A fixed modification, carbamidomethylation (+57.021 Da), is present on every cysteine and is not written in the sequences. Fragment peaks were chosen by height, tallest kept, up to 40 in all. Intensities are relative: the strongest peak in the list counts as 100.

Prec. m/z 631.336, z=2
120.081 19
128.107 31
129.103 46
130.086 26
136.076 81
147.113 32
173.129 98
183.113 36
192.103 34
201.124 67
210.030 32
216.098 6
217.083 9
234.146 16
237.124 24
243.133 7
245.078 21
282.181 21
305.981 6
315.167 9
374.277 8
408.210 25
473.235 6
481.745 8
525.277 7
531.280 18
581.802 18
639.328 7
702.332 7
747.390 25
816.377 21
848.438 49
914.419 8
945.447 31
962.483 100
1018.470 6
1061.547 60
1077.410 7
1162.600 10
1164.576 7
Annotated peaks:
m/z 962.483: y8
m/z 173.129: a2
m/z 201.124: b2
m/z 1061.547: y9
m/z 848.438: y7
m/z 129.103: y1-18
m/z 183.113: b2-18
m/z 147.113: y1
m/z 945.447: y8-17
m/z 130.086: y1-17
m/z 747.390: y6
m/z 282.181: b3-18
m/z 245.078: internal-DE
m/z 531.280: y9^2
m/z 581.802: y10^2
m/z 1162.600: y10
m/z 315.167: internal-TVN
m/z 217.083: internal-TD
m/z 374.277: y3
m/z 481.745: y8^2
m/z 216.098: internal-NT
m/z 473.235: y8-17^2
Candidate sequences: {"VTVNTDEEKVK": "99%"}
Explained intensity: 67% | Bond coverage: 7 of 10 | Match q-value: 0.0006 | Taxon: Clostridioides difficile | Neutral mass: 1260.657 Da

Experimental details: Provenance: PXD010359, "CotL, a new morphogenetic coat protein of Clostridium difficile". Origin (species): Clostridioides difficile 630. Experimental condition: strain: 630; material: spores; extract: total spore proteins, urea 8 M. Digestion enzyme: trypsin. Instrument and fragmentation method: Q Exactive HF, HCD.